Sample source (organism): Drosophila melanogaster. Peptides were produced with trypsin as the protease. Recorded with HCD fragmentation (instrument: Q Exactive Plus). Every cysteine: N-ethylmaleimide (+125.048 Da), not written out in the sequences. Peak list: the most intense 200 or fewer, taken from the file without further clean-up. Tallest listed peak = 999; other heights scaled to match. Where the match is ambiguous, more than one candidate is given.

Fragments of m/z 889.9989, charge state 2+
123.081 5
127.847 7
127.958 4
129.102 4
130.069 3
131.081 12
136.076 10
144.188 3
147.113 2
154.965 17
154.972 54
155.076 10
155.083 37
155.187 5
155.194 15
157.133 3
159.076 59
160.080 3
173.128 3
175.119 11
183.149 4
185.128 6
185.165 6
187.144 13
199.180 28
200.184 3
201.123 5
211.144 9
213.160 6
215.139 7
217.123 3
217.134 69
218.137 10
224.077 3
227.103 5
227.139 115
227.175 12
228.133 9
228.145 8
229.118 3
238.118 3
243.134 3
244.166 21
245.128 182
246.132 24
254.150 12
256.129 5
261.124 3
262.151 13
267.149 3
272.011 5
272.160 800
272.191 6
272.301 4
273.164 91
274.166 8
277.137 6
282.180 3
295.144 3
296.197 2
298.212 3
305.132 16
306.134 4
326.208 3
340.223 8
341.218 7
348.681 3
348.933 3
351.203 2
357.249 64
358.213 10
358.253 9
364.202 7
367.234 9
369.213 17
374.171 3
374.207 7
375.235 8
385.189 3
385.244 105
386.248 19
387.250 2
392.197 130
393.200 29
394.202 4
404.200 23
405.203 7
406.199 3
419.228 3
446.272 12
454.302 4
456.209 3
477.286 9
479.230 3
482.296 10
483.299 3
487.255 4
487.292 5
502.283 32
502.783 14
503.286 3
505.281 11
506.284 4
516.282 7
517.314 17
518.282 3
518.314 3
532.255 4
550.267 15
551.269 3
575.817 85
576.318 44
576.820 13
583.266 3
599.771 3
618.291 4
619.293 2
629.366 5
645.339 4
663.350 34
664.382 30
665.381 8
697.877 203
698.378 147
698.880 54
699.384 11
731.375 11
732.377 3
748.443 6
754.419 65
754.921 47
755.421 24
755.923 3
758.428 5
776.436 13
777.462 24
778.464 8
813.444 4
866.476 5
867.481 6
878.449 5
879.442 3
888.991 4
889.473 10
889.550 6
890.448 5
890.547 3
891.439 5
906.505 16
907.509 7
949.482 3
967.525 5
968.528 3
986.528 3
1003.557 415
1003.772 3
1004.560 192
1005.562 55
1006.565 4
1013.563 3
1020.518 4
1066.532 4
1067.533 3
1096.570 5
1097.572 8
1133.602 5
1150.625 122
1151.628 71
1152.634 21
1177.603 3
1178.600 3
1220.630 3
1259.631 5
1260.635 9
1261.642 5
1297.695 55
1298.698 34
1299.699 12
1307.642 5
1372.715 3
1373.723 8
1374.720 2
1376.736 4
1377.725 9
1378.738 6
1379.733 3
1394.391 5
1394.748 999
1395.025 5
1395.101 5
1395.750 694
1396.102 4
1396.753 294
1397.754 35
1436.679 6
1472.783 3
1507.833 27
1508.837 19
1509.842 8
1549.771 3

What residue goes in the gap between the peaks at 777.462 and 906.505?
Observed 129.043, residue mass 129.043, matched to glutamate (E).

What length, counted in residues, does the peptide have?
The peptide is 16 residues long.

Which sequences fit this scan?
SAIIPFFPELFAALSR (confident)

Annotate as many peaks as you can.
131.081 a(2); 157.133 internal AI-CO; 159.076 b(2); 160.080 b(2) isotope; 173.128 internal LS-CO; 175.119 y(1); 183.149 internal IP-CO; 185.128 internal AI; 199.180 internal II-CO; 200.184 internal II-CO isotope; 201.123 internal LS; 211.144 internal IP; 215.139 internal EL-CO; 217.134 internal PF-CO; 218.137 internal PF-CO isotope; 227.103 internal PE; 227.175 internal II; 243.134 internal EL; 244.166 a(3); 245.128 internal PF; 246.132 internal PF isotope; 254.150 b(3)-H2O; 262.151 y(2); 267.149 internal FF-CO; 272.160 b(3); 273.164 b(3) isotope; 274.166 b(3) 2nd isotope; 295.144 internal FF; 298.212 internal AII; 357.249 a(4); 358.213 y(3)-NH3; 358.253 a(4) isotope; 367.234 b(4)-H2O; 374.171 internal FPE; 375.235 y(3); 385.244 b(4); 386.248 b(4) isotope; 387.250 b(4) 2nd isotope; 392.197 internal PFF; 393.200 internal PFF isotope; 394.202 internal PFF 2nd isotope; 446.272 y(4); 454.302 a(5); 482.296 b(5); 483.299 b(5) isotope; 487.255 internal FPEL; 502.283 y(9)^2; 502.783 y(9)^2 isotope; 503.286 y(9)^2 2nd isotope; 505.281 internal IPFF; 506.284 internal IPFF isotope; 517.314 y(5); 518.314 y(5) isotope; 575.817 y(10)^2; 576.318 y(10)^2 isotope; 576.820 y(10)^2 2nd isotope; 618.291 internal PFFPE; 619.293 internal PFFPE isotope; 629.366 b(6); 664.382 y(6); 665.381 y(6) isotope; 697.877 y(12)^2; 698.378 y(12)^2 isotope; 698.880 y(12)^2 2nd isotope; 699.384 y(12)^2 3rd isotope; 731.375 internal PFFPEL; 732.377 internal PFFPEL isotope; 748.443 a(7); 754.419 y(13)^2; 754.921 y(13)^2 isotope; 755.421 y(13)^2 2nd isotope; 755.923 y(13)^2 3rd isotope; 758.428 b(7)-H2O; 776.436 b(7); 777.462 y(7); 778.464 y(7) isotope; 906.505 y(8); 907.509 y(8) isotope; 986.528 y(9)-NH3; 1003.557 y(9); 1004.560 y(9) isotope; 1005.562 y(9) 2nd isotope; 1006.565 y(9) 3rd isotope; 1133.602 y(10)-NH3; 1150.625 y(10); 1151.628 y(10) isotope; 1152.634 y(10) 2nd isotope; 1297.695 y(11); 1298.698 y(11) isotope; 1299.699 y(11) 2nd isotope; 1376.736 y(12)-H2O; 1377.725 y(12)-NH3; 1378.738 y(12)-NH3 isotope; 1379.733 y(12)-NH3 2nd isotope; 1394.748 y(12); 1395.750 y(12) isotope; 1396.753 y(12) 2nd isotope; 1397.754 y(12) 3rd isotope; 1507.833 y(13); 1508.837 y(13) isotope; 1509.842 y(13) 2nd isotope

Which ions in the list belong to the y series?
y1, y2, y3, y4, y5, y6, y7, y8, y9, y10, y11, y12 and y13.